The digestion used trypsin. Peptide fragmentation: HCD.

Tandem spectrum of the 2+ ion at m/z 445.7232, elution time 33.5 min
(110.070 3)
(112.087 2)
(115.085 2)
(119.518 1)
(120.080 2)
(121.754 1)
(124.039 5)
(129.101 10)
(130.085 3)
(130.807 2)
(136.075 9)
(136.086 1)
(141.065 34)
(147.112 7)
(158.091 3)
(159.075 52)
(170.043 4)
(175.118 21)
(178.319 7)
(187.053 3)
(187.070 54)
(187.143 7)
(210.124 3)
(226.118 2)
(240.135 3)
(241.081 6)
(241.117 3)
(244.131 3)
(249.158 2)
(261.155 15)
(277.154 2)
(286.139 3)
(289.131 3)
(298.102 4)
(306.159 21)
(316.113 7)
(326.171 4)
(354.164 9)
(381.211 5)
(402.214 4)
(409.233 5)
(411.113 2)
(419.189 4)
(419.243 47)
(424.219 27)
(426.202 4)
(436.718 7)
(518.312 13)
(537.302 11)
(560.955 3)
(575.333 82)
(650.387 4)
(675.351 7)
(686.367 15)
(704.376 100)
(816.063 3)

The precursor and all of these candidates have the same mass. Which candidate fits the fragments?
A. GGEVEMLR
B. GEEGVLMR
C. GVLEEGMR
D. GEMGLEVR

B, which is GEEGVLMR.

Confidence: 0.99
Identified fragments: 112.087 is immonium R-NH3, 158.091 is y1-NH3, 159.075 is a2, 175.118 is y1, 187.070 is b2, 286.139 is internal EGV, 289.131 is y2-NH3, 298.102 is b3-H2O, 306.159 is y2, 316.113 is b3, 402.214 is y3-NH3, 419.243 is y3, 436.718 is precursor-H2O 2+, 518.312 is y4, 575.333 is y5, 686.367 is y6-H2O, 704.376 is y6